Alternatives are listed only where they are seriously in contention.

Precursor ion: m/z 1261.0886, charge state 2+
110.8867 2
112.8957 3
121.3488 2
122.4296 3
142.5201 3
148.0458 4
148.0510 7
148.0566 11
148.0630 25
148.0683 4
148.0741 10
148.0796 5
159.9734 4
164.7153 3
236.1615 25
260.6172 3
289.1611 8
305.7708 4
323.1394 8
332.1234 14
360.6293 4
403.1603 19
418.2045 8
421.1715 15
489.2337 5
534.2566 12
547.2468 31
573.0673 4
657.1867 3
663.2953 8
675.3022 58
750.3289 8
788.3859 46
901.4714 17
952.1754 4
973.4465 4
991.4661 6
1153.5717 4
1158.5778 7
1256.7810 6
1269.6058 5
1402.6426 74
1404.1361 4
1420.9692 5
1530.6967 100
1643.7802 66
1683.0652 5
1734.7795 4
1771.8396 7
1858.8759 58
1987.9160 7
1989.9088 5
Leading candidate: DFSALESQLQDT[Formyl]QELLQEENR
Certainty: strong, 90%
Alternative assignments: none
Modifications: formylation on T12; Chemical formula: C105H165N29O43; Calculated mass: 2520.1616 Da; Share of listed intensity explained: 76%; Source protein: Myosin-9 (Myh9, Q8VDD5); Residues: 1302-1322; Species: Mus musculus; Order taken from the database: D1-A4, D11-T12, Q13-E14, N20-R21
Fragment matches: 1530.6967 y12, 1402.6426 y11, 1643.7802 y13, 1858.8759 y15, 675.3022 y5, 788.3859 y6, 547.2468 y4, 403.1603 b4-H2O, 901.4714 y7, 421.1715 b4, 332.1234 b3-H2O, 534.2566 b5, 289.1611 y2, 418.2045 y3, 750.3289 b7, 663.2953 b6, 1987.9160 y16, 1158.5778 y9, 1771.8396 y14, 991.4661 b9, 1269.6058 y10-H2O

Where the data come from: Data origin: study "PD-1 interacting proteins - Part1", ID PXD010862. Sample from Mus musculus. The study identifies proteins interacting with the coinhibitory receptor PD-1 in primary mouse CD4+ effector T cells by affinity purification of endogenously Twin-Strep-tagged PD-1 followed by mass spectrometry. Cells from PD-1-OST knock-in mice and from wild-type control mice were left unstimulated or treated with pervanadate for 2, 5 or 15 min, in three independent biological replicates. Short-term expanded CD4+ T cells were lysed in n-dodecyl-β-maltoside buffer. Affinity purification was on Strep-Tactin beads with D-biotin elution, then tryptic digestion. Analysis was on an Orbitrap Fusion Lumos using DDA HCD for the spectral library and SWATH-MS for quantification. The sample: material: CD4+ effector T cells; extract: Strep-Tactin affinity purification of PD-1 complexes. The protease used was trypsin. Data acquired on Orbitrap Fusion Lumos. Multiply charged fragments may be listed at their singly charged m/z, since the data were charge-deconvoluted.